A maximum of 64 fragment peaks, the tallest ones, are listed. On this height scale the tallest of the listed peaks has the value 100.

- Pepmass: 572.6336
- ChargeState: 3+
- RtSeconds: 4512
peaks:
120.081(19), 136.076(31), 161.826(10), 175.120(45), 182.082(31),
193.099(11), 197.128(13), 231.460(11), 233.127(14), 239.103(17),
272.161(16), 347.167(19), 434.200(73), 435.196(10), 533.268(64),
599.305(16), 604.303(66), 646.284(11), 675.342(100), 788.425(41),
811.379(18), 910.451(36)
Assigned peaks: 175.120 y1; 272.161 a3; 347.167 y3; 434.200 y4; 533.268 y5; 599.305 b6; 604.303 y6; 675.342 y7; 788.425 y8; 811.379 b8-H2O; 910.451 b9-H2O
What it could be:
* LGEEAVETVIAAVSGDR [99%]
Modified residues: none | Elemental formula: C72H122N20O28 | Error: +3.0 ppm | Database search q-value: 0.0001 | Protein match: Phosphoribosyl-ATP pyrophosphatase (hisE, Q57AH2) | Residues: 41-57 | Protein's organism: Brucella abortus | Stretches of unproven order: L1-V6, E7-V9, G15-D16

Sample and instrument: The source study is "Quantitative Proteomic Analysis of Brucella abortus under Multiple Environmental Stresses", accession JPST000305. The biological source of the sample is Brucella abortus. Recorded for this sample: strain: 104-M; material: cells. Digest: trypsin. Data acquired on Q Exactive.